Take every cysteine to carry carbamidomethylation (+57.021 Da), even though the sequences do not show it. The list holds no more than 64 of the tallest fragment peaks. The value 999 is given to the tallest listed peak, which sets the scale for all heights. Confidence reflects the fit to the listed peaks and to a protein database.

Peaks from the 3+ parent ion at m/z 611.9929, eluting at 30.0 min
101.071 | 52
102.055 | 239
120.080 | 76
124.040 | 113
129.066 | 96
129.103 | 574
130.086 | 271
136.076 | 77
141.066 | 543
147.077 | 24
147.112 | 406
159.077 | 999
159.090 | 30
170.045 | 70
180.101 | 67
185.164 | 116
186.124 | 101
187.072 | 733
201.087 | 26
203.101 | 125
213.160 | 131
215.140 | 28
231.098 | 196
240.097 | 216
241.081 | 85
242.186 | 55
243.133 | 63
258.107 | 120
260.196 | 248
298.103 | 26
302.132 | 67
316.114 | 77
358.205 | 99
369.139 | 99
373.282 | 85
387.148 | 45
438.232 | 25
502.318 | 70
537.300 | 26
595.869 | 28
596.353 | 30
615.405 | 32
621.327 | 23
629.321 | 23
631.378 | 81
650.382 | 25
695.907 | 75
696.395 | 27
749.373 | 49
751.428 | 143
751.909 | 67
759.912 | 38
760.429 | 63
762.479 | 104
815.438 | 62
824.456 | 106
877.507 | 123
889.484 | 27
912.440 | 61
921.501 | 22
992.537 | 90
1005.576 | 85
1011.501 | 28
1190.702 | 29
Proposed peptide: GEEQEAGKKDFIEILK
Match confidence: 0.99
Modified residues: none
Chemical formula: C81H132N20O28
Theoretical neutral mass: 1832.9520 Da
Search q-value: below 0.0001
Measured neutral mass: 1832.957 Da
Order not shown by the fragments: G1-E2, G7-K9
Peak labels: immonium Q at 101.071; immonium E at 102.055; immonium F at 120.080; internal-AG at 129.066; y_1-H2O at 129.103; y_1-NH3 at 130.086; y_1 at 147.112; a_2 at 159.077; internal-GK at 186.124; b_2 at 187.072; internal-EA at 201.087; internal-IE-CO at 215.140; internal-EQ-H2O at 240.097; y_2-H2O at 242.186; internal-IE at 243.133; internal-EQ at 258.107; y_2 at 260.196; b_3-H2O at 298.103; b_3 at 316.114; y_3 at 373.282; y_4 at 502.318; y_10++ at 595.869; y_5 at 615.405; y_11++ at 631.378; y_12++ at 695.907; y_13-NH3++ at 751.428; y_6 at 762.479; y_14-H2O++ at 815.438; y_14++ at 824.456; y_7 at 877.507; y_10 at 1190.702

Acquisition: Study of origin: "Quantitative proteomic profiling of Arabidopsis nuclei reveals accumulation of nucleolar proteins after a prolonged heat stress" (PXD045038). The sample comes from Arabidopsis thaliana. The study asks how heat stress changes the nuclear proteome of Arabidopsis seedlings. Nuclei were isolated from 15-day-old Col-0 seedlings at 22 °C, after 37 °C for 4 h or 24 h, and after 24 h recovery at 22 °C, with three biological replicates each, and analysed by label-free quantification. Sample details: strain: Col-0; material: seedling nuclei; time: 15-day-old seedlings; medium: MS medium with 1% sucrose; extract: nuclear protein extract. Protease for the digest: trypsin. Data were collected on Q Exactive Plus.